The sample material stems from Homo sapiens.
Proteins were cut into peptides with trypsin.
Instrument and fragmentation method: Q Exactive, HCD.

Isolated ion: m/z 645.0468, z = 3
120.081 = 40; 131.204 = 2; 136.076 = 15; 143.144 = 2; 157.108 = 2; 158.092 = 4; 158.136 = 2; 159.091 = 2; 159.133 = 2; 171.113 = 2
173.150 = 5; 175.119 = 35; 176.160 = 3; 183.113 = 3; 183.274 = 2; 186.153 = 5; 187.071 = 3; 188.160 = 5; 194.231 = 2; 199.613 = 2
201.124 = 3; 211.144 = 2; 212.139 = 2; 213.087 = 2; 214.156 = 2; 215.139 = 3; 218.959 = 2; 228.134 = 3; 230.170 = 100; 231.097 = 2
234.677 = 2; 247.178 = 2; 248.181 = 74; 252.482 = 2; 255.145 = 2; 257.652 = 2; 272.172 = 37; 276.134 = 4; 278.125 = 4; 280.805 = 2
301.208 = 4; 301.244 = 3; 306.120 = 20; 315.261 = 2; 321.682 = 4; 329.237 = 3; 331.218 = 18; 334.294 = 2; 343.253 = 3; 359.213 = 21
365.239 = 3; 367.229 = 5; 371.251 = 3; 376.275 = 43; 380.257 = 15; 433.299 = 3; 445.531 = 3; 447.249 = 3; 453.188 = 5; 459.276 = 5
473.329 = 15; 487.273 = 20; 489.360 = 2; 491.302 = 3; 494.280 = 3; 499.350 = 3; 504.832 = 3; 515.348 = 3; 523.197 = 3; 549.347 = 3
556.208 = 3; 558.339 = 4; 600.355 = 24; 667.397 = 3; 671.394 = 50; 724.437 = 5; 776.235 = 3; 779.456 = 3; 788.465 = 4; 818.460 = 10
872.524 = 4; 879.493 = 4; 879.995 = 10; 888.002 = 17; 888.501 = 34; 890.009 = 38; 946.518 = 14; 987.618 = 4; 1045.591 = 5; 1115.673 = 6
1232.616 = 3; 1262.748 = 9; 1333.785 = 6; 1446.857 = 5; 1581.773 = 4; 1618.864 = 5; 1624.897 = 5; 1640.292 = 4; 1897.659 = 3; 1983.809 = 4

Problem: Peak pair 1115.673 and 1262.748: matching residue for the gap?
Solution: gap=147.075; residue=phenylalanine (F); residue mass=147.068

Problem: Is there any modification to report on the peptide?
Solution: Yes. Present: a TMT 6/10/11-plex tag on the N-terminus and a TMT 6/10/11-plex tag on K11.

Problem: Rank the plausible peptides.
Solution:
1) [+229.1629]-EQLAFQVEQVK[+229.1629]R (99%)

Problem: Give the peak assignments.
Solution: tag ion at 230.170; b4 at 671.394; imm(F) at 120.081; y1 at 175.119; b3 at 600.355; b1 at 359.213; b2 at 487.273; a1 at 331.218; y4^2+ at 380.257; b6 at 946.518; b5 at 818.460; y8 at 1262.748; y9 at 1333.785; y7 at 1115.673; y10 at 1446.857; a2 at 459.276; b7 at 1045.591; y6 at 987.618; y7^2+ at 558.339; y1-NH3 at 158.092; y2-NH3 at 515.348; y9^2+ at 667.397; y11-NH3^2+ at 779.456; y1-H2O at 157.108

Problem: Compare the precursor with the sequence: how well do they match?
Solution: theoretical_mz=645.0472; error=-0.7 ppm.

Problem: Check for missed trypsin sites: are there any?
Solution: The number of missed sites is 1: after K11.